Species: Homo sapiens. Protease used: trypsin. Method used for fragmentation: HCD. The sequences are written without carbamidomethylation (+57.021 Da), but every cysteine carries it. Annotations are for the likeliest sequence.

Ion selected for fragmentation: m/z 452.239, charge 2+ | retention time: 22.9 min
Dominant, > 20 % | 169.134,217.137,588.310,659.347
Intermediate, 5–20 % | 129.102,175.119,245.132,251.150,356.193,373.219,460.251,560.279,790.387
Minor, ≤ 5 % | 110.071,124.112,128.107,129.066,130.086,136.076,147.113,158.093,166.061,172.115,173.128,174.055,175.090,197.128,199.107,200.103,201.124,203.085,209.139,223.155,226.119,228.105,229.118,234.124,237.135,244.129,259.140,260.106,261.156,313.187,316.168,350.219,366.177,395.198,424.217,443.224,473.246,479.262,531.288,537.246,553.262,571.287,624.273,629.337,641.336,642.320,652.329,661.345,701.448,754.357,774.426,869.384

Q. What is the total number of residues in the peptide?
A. 9 amino acid residues.

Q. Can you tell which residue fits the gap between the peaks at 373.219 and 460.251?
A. The spacing comes out at 87.032. That corresponds to serine (S), residue mass 87.032.

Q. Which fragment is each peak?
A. 129.066 internal AG, 158.093 y1-NH3, 175.090 internal MA-CO, 175.119 y1, 199.107 internal PT, 200.103 internal AGA, 203.085 internal MA, 217.137 a2, 245.132 b2, 259.140 y2-NH3, 260.106 internal MAG, 316.168 b3, 356.193 y3-NH3, 373.219 y3, 443.224 y4-NH3, 460.251 y4, 531.288 y5, 571.287 y6-NH3, 588.310 y6, 641.336 y7-H2O, 642.320 y7-NH3, 659.347 y7, 790.387 y8

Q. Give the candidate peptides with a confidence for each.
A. LMAGASPTR
Certainty: 99%

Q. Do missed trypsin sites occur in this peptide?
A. Count: 0.